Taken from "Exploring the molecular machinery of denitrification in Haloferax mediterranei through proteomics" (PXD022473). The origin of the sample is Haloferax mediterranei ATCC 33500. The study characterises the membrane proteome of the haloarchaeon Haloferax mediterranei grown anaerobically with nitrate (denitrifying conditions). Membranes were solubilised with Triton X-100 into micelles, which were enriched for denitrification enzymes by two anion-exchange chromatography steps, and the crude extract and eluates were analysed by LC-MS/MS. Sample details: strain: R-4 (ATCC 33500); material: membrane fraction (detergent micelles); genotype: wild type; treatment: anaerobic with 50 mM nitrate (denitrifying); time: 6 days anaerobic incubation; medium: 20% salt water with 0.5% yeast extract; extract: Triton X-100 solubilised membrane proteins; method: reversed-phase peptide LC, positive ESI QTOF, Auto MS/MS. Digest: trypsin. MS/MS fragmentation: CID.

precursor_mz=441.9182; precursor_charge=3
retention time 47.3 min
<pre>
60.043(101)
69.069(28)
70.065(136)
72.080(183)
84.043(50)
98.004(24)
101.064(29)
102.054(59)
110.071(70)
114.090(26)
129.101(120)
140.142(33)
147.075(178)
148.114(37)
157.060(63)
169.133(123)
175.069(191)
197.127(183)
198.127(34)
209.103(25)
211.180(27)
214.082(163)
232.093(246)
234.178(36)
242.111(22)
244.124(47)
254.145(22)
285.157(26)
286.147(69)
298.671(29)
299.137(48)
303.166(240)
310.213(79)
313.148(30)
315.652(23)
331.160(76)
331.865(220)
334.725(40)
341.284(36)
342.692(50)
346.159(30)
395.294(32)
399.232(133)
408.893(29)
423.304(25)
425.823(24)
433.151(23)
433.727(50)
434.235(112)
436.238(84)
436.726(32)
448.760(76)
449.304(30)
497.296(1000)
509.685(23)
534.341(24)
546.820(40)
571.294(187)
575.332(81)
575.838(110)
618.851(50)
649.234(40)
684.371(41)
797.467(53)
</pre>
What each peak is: a1 60.043, immonium P 70.065, immonium V 72.080, immonium H 110.071, a2 147.075, b2-H2O 157.060, VP-CO internal 169.133, b2 175.069, VP internal 197.127, y4-NH3^2+ 209.103, b3-H2O 214.082, b3 232.093, GVP internal 254.145, y5^2+ 286.147, a4 303.166, PVL internal 310.213, b4-H2O 313.148, b4 331.160, y6^2+ 342.692, y7^2+ 399.232, y4 434.235, precursor-NH3^3+ 436.238, y8^2+ 448.760, y9^2+ 497.296, y10^2+ 546.820, y5 571.294, y11^2+ 575.332, y11^2+ 13C 575.838, y12^2+ 618.851, y6 684.371, y7 797.467
Suggested sequence: SSGVPVLIHASTR (confidence 0.99)
Modified residues: none | Elemental formula: C57H98N18O18 | Monoisotopic mass: 1322.7306 Da | Matched intensity: 76% | Bond coverage: 9 of 12 | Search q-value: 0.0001 | From protein: Amino acid permease (cat2, I3R9Y6) | Location: 731-743 | Residues the ladder does not order: A10-R13